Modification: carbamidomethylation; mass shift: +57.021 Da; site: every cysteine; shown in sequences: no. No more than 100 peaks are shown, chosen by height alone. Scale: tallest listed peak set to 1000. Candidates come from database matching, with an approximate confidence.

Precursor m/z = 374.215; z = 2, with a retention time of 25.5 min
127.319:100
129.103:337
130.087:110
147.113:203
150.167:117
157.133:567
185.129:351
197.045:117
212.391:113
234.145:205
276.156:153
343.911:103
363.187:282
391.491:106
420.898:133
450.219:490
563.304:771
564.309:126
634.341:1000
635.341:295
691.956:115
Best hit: IAISSEK, 0.95
Molecular formula: C32H58N8O12
Bonds covered: 6 of 6
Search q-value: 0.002
Labelled peaks:
- 129.103: y1-H2O
- 130.087: y1-NH3
- 147.113: y1
- 157.133: a2
- 185.129: b2
- 276.156: y2
- 363.187: y3
- 450.219: y4
- 563.304: y5
- 564.309: y5 13C
- 634.341: y6
- 635.341: y6 13C

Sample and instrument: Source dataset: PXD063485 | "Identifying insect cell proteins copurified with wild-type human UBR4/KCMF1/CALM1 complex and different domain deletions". The sample was sourced from Trichoplusia ni. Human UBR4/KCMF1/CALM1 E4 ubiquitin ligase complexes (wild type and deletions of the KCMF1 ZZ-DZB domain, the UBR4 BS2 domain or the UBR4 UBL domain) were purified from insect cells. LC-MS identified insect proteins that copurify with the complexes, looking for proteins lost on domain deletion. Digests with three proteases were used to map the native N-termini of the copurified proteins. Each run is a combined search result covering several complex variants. Recorded for this sample: strain: High Five cells; material: purified recombinant human UBR4/KCMF1/CALM1 complex with copurified insect proteins; extract: HisTrap affinity and size-exclusion purification. The protease here was trypsin. Measured on Orbitrap Exploris 480 (HCD).